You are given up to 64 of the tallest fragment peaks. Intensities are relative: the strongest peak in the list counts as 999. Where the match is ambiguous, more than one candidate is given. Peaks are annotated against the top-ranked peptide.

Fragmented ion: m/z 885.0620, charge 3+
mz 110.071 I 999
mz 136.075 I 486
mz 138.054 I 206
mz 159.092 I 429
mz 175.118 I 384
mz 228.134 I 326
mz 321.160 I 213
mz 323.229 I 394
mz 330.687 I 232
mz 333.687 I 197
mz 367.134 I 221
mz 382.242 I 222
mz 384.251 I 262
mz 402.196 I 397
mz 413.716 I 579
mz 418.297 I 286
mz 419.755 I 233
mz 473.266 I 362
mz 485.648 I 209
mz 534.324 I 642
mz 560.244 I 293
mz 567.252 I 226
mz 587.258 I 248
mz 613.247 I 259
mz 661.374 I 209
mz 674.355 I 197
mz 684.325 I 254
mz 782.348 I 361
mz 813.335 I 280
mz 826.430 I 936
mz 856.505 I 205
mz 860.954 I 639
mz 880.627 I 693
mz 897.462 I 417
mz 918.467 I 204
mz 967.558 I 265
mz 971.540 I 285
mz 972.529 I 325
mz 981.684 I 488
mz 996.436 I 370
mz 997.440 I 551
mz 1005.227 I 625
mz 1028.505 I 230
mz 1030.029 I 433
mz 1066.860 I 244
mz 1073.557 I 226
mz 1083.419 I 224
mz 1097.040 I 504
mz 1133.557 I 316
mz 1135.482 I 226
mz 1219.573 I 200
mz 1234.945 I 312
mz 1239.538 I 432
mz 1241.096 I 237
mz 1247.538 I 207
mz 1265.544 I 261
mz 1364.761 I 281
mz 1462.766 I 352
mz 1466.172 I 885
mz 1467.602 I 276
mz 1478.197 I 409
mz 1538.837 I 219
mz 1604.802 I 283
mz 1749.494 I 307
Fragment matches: 110.071 [imm H], 136.075 [imm Y], 159.092 [imm W], 175.118 [y1], 321.160 [y2-NH3], 534.324 [b2], 560.244 [y8++], 782.348 [y5], 813.335 [y13++], 826.430 [b4], 897.462 [b5], 1028.505 [b6], 1467.602 [y11]
Proposed sequence: (+304.21)-TQYEAMASSNM(+15.99)HEAEEWYR (90%)
Mass error: +3.6 ppm; Species: Homo sapiens

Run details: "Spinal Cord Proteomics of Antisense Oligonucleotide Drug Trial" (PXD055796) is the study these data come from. The sample material stems from Homo sapiens. Sample conditions: run type: fraction series; material: spinal cord tissue; extract: high-pH reversed-phase peptide fraction; fraction: 49. Digestion of the proteins employed trypsin. Data were collected with HCD fragmentation on Orbitrap Astral.